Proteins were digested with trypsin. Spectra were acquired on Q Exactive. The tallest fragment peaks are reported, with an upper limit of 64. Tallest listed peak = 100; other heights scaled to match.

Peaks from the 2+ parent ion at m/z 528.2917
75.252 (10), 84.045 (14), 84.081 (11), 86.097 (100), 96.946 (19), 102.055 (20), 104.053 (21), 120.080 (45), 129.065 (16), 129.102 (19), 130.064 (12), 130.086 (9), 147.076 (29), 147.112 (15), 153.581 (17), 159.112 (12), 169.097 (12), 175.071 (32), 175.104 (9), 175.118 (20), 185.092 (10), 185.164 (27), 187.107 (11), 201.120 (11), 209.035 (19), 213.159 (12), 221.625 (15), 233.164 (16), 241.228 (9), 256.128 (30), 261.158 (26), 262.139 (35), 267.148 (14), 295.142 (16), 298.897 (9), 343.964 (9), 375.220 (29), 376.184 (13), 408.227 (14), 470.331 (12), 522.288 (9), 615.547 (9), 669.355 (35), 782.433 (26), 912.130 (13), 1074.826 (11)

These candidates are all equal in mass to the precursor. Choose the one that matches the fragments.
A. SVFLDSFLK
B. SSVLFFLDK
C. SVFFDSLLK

Answer: B (SSVLFFLDK). Matched b and y ions: 2 for A, 7 for B and 2 for C.

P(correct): 99%
Ion assignments: y1 = 147.112 | y2 = 262.139 | y3 = 375.220 | y4 = 522.288 | y5 = 669.355 | y6 = 782.433 | b2 = 175.071 | y1-H2O = 129.102 | y1-NH3 = 130.086 | b3-H2O = 256.128 | a2 = 147.076 | internal SV-CO = 159.112 | internal SV-H2O = 169.097 | internal VL-CO = 185.164 | internal SV = 187.107 | internal VL = 213.159 | internal LF-CO = 233.164 | internal LF = 261.158 | internal FF-CO = 267.148 | internal FF = 295.142 | internal FLD = 376.184 | internal LFF = 408.227 | immonium K-NH3 = 84.081 | immonium L/I = 86.097 | immonium F = 120.080